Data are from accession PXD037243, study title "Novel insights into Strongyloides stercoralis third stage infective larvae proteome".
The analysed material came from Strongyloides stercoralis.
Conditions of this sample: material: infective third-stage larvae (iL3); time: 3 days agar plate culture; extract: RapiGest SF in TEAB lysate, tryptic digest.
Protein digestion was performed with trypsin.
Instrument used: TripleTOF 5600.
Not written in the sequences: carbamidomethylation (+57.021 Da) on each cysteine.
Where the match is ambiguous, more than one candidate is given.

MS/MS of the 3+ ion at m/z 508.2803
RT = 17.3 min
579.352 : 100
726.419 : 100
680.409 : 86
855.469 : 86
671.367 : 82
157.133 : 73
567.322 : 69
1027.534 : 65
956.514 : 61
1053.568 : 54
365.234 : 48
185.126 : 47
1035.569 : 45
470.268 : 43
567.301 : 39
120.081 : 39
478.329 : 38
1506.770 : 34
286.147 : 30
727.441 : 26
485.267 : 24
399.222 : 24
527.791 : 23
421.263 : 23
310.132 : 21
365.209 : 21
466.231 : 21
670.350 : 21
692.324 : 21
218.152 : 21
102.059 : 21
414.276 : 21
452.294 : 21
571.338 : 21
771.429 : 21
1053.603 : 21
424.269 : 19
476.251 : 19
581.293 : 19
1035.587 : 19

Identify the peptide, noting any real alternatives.
AIVGEPTEFTIFAK (99%)

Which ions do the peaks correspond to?
F immonium 120.081
a2 157.133
b2 185.126
y2 218.152
b5 470.268
b6 567.322
y5 579.352
y6 726.419
y7 855.469
y8 956.514
b10-H2O 1027.534
y9-H2O 1035.569
y9 1053.568

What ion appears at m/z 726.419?
Assignment for m/z 726.419: y6, i.e. the last 6 residues (FTIFAK), charge 1+.

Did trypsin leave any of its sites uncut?
None present.

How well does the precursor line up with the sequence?
The calculated m/z equals 508.2766; accordingly, the error equals +7.3 ppm.